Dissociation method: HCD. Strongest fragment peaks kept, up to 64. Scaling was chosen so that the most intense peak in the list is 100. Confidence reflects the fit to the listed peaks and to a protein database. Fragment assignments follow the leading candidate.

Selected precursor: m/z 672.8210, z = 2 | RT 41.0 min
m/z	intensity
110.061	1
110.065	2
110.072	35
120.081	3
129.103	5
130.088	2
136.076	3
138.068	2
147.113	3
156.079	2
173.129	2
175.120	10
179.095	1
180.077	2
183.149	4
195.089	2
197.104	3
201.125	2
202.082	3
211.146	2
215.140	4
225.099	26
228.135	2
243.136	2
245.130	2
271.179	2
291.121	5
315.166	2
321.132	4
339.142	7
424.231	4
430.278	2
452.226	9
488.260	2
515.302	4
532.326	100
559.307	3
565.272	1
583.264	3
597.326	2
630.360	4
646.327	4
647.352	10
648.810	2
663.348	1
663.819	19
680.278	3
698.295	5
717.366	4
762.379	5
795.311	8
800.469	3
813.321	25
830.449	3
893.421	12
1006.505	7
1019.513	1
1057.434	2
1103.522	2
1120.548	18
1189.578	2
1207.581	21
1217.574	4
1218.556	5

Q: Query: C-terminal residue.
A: Arginine, symbol R.

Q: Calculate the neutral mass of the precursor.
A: Taking the proton mass 1.00728 off the m/z and then multiplying by 2 gives 1343.627 Da.

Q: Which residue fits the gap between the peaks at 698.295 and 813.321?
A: The two peaks differ by 115.026; this matches aspartate (D), residue mass 115.027.

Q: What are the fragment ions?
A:
mz,ion
110.072,imm(H)
120.081,imm(F)
175.120,y1
197.104,a2
202.082,internal SN
225.099,b2
228.135,internal NI
245.130,internal PF
271.179,y2-NH3
315.166,internal SNI
321.132,b3-H2O
339.142,b3
424.231,a4
452.226,b4
515.302,y4-NH3
532.326,y4
583.264,b5
647.352,y5
663.819,p-H2O(2+)
680.278,b6-H2O
698.295,b6
762.379,y6
795.311,b7-H2O
813.321,b7
893.421,y7
1006.505,y8
1057.434,b9
1103.522,y9-NH3
1120.548,y9
1189.578,y10-H2O
1207.581,y10

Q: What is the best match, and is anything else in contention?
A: HSNIMDDPFIR - 99%